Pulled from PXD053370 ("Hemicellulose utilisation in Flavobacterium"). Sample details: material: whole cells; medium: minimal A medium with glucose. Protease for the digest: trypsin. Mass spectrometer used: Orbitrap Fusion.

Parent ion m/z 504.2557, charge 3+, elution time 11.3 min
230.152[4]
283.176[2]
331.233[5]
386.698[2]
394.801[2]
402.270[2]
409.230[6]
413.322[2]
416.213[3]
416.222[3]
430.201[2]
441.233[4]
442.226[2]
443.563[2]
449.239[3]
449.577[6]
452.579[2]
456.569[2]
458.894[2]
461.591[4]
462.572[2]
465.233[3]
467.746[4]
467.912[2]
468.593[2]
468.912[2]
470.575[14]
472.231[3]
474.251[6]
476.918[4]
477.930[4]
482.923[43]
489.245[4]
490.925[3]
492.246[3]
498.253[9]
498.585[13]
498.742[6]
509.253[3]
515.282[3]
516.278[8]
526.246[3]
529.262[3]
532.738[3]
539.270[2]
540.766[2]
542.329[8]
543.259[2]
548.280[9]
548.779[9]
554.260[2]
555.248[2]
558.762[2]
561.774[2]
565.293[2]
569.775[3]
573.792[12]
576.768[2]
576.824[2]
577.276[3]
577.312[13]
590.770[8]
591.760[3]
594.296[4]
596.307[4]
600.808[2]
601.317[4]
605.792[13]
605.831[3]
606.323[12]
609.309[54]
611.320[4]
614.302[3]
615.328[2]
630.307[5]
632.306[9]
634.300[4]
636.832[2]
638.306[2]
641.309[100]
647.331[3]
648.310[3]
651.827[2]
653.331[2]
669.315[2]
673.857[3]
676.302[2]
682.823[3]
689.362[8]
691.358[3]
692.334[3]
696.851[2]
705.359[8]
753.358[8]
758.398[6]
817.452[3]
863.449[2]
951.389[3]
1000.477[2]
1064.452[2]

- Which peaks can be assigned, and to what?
  m/z 230.152: b(2)
m/z 283.176: b(3)-H2O
m/z 331.233: y(3)
m/z 402.270: y(4)
m/z 409.230: y(8)-CH4SO^2
m/z 416.213: b(4)
m/z 441.233: y(8)^2
m/z 470.575: y(13)^3
m/z 482.923: parent-CH4SO^3
m/z 498.253: parent-H2O^3
m/z 498.585: parent-NH3^3
m/z 498.742: y(9)^2
m/z 515.282: b(5)
m/z 516.278: y(10)-CH4SO^2
m/z 539.270: y(10)-H2O^2
m/z 542.329: y(6)-CH4SO
m/z 548.280: y(10)^2
m/z 548.779: y(10)^2 isotope
m/z 555.248: b(10)^2
m/z 573.792: y(11)-CH4SO^2
m/z 590.770: b(11)^2
m/z 605.792: y(11)^2
m/z 606.323: y(6)
m/z 609.309: y(12)-CH4SO^2
m/z 630.307: b(6)
m/z 632.306: y(12)-H2O^2
m/z 638.306: b(12)-H2O^2
m/z 641.309: y(12)^2
m/z 682.823: b(13)^2
m/z 689.362: y(7)-CH4SO
m/z 696.851: y(13)-NH3^2
m/z 705.359: y(13)^2
m/z 753.358: y(7)
m/z 758.398: b(7)
m/z 817.452: y(8)-CH4SO

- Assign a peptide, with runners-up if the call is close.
  TKADVDKM[+15.9949]GM[+15.9949]ALAK
How sure: almost certain